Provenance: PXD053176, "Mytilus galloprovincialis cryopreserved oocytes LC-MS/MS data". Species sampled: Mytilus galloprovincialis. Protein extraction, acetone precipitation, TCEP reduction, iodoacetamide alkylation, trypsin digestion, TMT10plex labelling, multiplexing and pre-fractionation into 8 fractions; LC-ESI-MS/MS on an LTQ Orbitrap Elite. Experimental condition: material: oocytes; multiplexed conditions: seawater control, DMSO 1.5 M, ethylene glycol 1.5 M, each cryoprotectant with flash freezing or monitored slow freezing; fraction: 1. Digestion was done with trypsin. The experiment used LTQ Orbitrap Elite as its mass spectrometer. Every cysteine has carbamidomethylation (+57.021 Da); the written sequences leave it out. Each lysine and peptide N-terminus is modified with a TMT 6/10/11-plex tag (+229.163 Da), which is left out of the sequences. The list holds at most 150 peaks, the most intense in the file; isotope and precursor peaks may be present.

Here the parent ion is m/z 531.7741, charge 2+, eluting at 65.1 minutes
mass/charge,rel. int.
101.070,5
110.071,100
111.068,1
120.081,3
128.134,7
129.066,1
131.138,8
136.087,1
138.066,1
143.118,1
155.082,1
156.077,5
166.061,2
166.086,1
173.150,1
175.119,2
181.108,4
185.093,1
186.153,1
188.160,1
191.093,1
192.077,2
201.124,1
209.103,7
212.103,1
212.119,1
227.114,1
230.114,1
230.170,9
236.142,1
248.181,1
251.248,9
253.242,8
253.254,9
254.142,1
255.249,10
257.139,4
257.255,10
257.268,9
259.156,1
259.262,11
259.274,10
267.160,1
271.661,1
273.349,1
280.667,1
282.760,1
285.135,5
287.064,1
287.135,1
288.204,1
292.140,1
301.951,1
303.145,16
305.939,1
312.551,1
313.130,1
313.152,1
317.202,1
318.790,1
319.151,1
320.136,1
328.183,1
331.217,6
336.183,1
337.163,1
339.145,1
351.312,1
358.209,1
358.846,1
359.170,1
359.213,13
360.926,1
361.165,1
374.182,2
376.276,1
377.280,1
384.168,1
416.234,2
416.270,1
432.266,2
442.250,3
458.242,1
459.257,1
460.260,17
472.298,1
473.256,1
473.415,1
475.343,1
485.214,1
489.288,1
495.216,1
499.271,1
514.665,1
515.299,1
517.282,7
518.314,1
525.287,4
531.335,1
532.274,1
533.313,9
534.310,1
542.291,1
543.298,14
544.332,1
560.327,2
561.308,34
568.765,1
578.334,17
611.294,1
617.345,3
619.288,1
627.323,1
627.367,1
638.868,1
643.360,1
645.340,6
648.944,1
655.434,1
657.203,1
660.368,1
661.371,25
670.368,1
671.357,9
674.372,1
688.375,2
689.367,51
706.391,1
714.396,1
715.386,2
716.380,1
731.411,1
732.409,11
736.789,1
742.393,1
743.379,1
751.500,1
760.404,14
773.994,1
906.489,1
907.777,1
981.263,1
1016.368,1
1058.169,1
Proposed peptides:
1) ETTQAHF: 0.90
Modifications: only the fixed ones
Matched intensity: 66%
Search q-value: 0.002
From protein: Band 7 domain-containing protein (MGAL_10B051618, A0A8B6BQ75)
Precursor neutral mass: 1061.534 Da
Peaks accounted for: 101.070 immonium Q, 110.071 immonium H, 120.081 immonium F, 128.134 tag reporter, 131.138 tag reporter, 166.086 y1, 181.108 internal AH-CO, 209.103 internal AH, 212.103 internal TQ-H2O, 230.114 internal TQ, 230.170 whole tag, 285.135 y2-H2O, 303.145 y2, 331.217 a1, 337.163 internal QAH, 359.213 b1, 374.182 y3, 432.266 a2, 442.250 b2-H2O, 460.260 b2, 485.214 y4-NH3, 543.298 b3-H2O, 561.308 b3, 661.371 a4, 671.357 b4-H2O, 689.367 b4, 732.409 a5, 742.393 b5-H2O, 743.379 b5-NH3, 760.404 b5